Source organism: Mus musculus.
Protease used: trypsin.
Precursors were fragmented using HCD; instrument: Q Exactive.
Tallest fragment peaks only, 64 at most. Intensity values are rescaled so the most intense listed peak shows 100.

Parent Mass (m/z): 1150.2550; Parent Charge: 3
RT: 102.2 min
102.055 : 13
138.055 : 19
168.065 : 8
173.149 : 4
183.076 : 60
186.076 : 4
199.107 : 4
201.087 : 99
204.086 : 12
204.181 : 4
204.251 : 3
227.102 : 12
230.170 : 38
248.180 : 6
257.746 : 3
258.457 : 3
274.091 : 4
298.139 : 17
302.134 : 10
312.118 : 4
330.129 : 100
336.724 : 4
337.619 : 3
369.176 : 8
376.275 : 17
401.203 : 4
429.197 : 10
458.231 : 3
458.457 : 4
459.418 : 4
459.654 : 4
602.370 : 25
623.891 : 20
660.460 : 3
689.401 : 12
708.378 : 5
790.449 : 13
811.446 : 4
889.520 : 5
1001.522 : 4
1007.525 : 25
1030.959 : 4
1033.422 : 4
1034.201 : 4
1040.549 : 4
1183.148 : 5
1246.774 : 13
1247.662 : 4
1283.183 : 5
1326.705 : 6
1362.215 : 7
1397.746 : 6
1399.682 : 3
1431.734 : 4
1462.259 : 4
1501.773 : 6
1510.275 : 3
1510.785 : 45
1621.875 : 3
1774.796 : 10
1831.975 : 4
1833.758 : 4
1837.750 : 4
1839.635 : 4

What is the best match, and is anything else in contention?
(+42.01)-SAEVPEAASAEEQK(+229.16)EMEDK(+229.16)VTSPEK(+229.16), confident

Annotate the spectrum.
330.129 -> b3, 201.087 -> b2, 183.076 -> b2-H2O, 1510.785 -> y21++, 230.170 -> tag ion, 602.370 -> y3, 623.891 -> y7++, 376.275 -> y1, 298.139 -> PEA internal, 790.449 -> y5, 102.055 -> a1, 1246.774 -> y7, 689.401 -> y4, 227.102 -> PE internal, 302.134 -> a3, 429.197 -> b4, 369.176 -> PEAA internal, 1362.215 -> y18++, 1326.705 -> y17++, 1501.773 -> y21-H2O++, 1397.746 -> y19++, 1283.183 -> y16++, 889.520 -> y6, 1183.148 -> y14++, 1040.549 -> y22+++, 1462.259 -> y20++, 1247.662 -> y15++, 312.118 -> b3-H2O, 199.107 -> PE-CO internal, 811.446 -> y10++, 401.203 -> a4, 1621.875 -> y10